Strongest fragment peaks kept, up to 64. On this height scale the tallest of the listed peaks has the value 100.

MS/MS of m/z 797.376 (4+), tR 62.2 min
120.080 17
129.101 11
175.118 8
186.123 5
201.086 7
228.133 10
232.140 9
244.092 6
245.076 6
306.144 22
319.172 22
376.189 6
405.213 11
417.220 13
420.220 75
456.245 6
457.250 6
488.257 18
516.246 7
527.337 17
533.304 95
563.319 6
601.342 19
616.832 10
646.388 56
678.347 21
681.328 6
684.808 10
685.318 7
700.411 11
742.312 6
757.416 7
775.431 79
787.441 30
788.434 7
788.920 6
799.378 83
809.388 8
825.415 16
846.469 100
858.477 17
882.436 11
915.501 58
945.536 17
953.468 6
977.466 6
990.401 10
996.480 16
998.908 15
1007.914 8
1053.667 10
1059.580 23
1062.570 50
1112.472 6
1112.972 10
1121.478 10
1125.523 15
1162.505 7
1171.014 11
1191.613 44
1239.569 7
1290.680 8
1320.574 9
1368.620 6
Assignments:
y1 +R	175.12
y2 +G	232.14
y3 +S	319.17
y4 +T	420.22
y5 +I	533.30
y6 +I	646.39
y7 +E	775.43
y8 +A	846.47
y9 +V	945.54
y10 +N	1059.58
b5	563.32
b6 +D	678.35
b7 +F	825.42
b8 +G	882.44
b9 +N	996.48
b10 +E	1125.52
b11 +N	1239.57
b12(2+) +E	684.81
b18(2+)	1007.91
b20(2+) +LN	1121.48
b21(2+) +V	1171.01
y7-H2O	757.42
b18-H2O(2+)	998.91
b20-H2O(2+)	1112.47
b20-NH3(2+)	1112.97
b21-NH3(2+)	1162.51
int AE	201.09
int LN	228.13
int NE	244.09
int ED	245.08
F immonium	120.08
Plausible peptides:
1) KLSSFDFGNENEDEDEGTLNVAEIITSGR	99%
PTMs: none
Formula: C134H208N36O54
Intensity explained: 56%
Neutral mass: 3185.475 Da

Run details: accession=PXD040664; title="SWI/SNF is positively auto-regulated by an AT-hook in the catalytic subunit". Sample source (organism): Saccharomyces cerevisiae. Proteins were subjected to digestion with trypsin. Spectra were acquired by HCD fragmentation; the instrument was LTQ Orbitrap Elite.